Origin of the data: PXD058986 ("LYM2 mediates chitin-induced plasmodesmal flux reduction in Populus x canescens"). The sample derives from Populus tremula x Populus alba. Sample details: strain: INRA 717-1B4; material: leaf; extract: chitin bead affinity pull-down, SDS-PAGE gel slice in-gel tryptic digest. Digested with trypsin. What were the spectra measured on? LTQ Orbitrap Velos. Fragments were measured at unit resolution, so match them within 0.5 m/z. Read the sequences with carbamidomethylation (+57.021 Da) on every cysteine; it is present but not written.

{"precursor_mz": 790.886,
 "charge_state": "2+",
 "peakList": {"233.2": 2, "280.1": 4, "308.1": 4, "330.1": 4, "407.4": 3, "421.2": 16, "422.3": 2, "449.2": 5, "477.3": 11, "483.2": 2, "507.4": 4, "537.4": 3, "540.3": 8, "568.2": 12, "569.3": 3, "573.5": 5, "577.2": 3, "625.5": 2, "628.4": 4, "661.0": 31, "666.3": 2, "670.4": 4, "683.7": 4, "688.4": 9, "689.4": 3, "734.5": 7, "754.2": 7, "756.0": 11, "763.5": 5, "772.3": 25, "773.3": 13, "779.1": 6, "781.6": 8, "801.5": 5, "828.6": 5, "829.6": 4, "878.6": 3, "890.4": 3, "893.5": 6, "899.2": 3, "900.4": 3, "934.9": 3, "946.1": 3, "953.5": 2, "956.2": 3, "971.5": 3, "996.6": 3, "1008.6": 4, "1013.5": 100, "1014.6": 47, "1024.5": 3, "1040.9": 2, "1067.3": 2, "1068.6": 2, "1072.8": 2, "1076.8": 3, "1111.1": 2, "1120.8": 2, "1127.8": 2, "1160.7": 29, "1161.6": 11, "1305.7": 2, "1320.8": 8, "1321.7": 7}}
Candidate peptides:
1. LFCFPDLS(fo)PSLEK, probability 0.90
PTMs: formylation on S8 | Elemental formula: C73H109N15O22S | Calculated mass: 1579.7592 Da | Bond coverage: 8 of 12 | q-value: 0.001 | Precursor neutral mass: 1579.757 Da
Assignments:
233.2: a2+
421.2: b3+
422.3: b3+ M+1
507.4: y9++
540.3: a4+
568.2: b4+
569.3: b4+ M+1
573.5: y5+
661.0: y11++
670.4: y6-H2O+
688.4: y6+
689.4: y6+ M+1
734.5: y12++
781.6: precursor-H2O++
801.5: y7+
893.5: b7+
996.6: y9-NH3+
1008.6: b8+
1013.5: y9+
1014.6: y9+ M+1
1160.7: y10+
1161.6: y10+ M+1
1305.7: b11+
1320.8: y11+
1321.7: y11+ M+1